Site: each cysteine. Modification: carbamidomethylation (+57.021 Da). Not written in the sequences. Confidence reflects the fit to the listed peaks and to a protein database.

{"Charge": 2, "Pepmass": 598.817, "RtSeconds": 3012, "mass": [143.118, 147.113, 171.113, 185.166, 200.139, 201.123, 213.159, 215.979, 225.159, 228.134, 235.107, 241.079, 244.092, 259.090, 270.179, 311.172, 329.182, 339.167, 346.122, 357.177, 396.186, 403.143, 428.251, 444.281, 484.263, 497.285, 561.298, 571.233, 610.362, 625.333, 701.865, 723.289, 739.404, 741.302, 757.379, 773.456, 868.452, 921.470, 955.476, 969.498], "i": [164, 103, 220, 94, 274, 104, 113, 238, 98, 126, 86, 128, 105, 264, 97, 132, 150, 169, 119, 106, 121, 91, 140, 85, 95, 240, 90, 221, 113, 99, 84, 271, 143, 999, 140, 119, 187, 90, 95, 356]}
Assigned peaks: a2 = 200.139, b2 = 228.134, b3-H2O = 311.172, b3 = 329.182, y4 = 497.285, y5 = 610.362, y6 = 739.404, y7 = 868.452, y8 = 969.498
Suggested sequence: NLTEELPQPR
Assignment confidence: secure, 99%
Calculated mass: 1195.6197 Da
Explained intensity: 26%
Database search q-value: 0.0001
Neutral mass: 1195.619 Da

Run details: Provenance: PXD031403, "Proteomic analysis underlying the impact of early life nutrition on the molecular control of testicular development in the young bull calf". Origin (species): Bos taurus. Conditions of this sample: material: testes parenchyma. The protease used was trypsin. Instrument and fragmentation method: Q Exactive, HCD.